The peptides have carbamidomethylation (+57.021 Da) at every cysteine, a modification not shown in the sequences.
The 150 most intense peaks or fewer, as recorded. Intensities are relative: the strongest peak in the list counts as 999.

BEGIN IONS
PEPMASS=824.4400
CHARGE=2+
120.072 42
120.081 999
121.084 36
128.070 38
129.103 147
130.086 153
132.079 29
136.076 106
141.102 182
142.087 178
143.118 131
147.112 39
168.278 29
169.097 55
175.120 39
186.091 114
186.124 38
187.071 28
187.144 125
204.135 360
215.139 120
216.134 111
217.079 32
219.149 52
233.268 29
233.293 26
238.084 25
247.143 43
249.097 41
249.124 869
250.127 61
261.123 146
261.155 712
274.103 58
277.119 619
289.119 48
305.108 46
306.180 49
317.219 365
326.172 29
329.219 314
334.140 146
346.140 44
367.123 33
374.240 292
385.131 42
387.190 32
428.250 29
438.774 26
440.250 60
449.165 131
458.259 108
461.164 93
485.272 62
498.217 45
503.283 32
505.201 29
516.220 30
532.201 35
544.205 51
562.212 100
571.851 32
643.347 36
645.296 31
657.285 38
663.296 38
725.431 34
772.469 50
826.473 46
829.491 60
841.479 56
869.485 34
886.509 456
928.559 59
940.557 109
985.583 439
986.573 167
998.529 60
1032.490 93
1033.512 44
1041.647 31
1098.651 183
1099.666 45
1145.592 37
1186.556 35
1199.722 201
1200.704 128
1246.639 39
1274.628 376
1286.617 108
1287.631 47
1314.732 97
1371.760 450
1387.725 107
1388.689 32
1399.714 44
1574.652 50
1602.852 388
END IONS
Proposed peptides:
1) MTEITDKLRGEINK - 90%
Modifications: none | Elemental formula: C69H122N20O24S | Theoretical neutral mass: 1646.8662 Da | Precursor mass error: -0.4 ppm | Explained intensity: 19% | Bonds covered: 5 of 13 | Precursor neutral mass: 1646.865 Da | Order not fixed by the main ion series: M1-K7, L8-G10
Fragment ions: 147.11 y1, 261.16 y2, 374.24 y3, 503.28 y4, 829.49 y7, 1145.59 b10, 1274.63 b11, 1387.73 b12, 129.10 y1-18, 130.09 y1-17, 485.27 y4-18, 940.56 y8-17, 334.14 a3, 1246.64 a11

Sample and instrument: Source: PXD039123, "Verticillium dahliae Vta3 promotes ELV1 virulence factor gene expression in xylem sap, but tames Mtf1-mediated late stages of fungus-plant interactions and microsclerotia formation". The sample material stems from Verticillium dahliae JR2. Sample details: strain: JR2; material: mycelium; medium: potato dextrose medium; time: 5 days growth; extract: GFP-Trap pull-down eluate. enzyme=trypsin. Source instrument: Q Exactive HF. Where isotope peaks gave a fragment's charge, it was converted to its singly charged m/z.